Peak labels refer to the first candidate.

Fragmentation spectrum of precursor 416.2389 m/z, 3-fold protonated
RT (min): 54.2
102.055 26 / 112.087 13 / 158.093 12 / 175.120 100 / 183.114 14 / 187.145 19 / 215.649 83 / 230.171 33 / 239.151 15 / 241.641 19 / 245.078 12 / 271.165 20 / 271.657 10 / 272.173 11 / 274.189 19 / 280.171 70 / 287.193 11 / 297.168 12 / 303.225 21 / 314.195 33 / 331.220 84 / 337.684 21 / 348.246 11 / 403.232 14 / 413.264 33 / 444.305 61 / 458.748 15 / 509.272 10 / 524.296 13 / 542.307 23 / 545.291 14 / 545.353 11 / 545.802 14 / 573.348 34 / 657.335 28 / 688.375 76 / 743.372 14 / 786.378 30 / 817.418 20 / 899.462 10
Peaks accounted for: 175.120 (y1 +R) | 215.649 (y3(2+) +VR) | 280.171 (y4(2+) +E) | 337.684 (y5(2+) +D) | 458.748 (y7(2+) +IE) | 331.220 (b1 +[TMT6plex]-T) | 444.305 (b2 +I) | 573.348 (b3 +E) | 688.375 (b4 +D) | 817.418 (b5 +E) | 158.093 (y1-NH3) | 314.195 (y2-NH3) | 413.264 (y3-NH3) | 542.307 (y4-NH3) | 271.165 (y4-H2O(2+)) | 271.657 (y4-NH3(2+)) | 657.335 (y5-NH3) | 786.378 (y6-NH3) | 899.462 (y7-NH3) | 303.225 (a1) | 545.353 (a3) | 245.078 (int. ED) | 102.055 (immonium E) | 112.087 (immonium R-NH3) | 230.171 (whole tag)
Call: [TMT6plex]-TIEDEVRR
Assignment confidence: very high, 99%
Close rivals: none close
Mods: a TMT 6/10/11-plex tag on the N-terminus
Elemental formula: C49[13C]4H92N15[15N]O18
Error: +5.5 ppm
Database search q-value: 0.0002
Observed mass: 1245.695 Da

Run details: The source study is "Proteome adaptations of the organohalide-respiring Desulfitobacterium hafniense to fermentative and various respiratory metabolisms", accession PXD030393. Sample species: Desulfitobacterium hafniense DCB-2. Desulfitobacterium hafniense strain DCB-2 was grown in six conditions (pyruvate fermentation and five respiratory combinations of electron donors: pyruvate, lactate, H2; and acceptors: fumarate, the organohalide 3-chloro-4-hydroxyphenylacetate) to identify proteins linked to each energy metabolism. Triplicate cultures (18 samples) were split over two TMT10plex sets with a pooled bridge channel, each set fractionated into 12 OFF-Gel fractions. The sample: strain: DCB-2; material: cells; extract: OFF-Gel peptide fraction; fraction: 02. Protease: trypsin. Fragmentation by HCD; spectra measured on Orbitrap Fusion Lumos.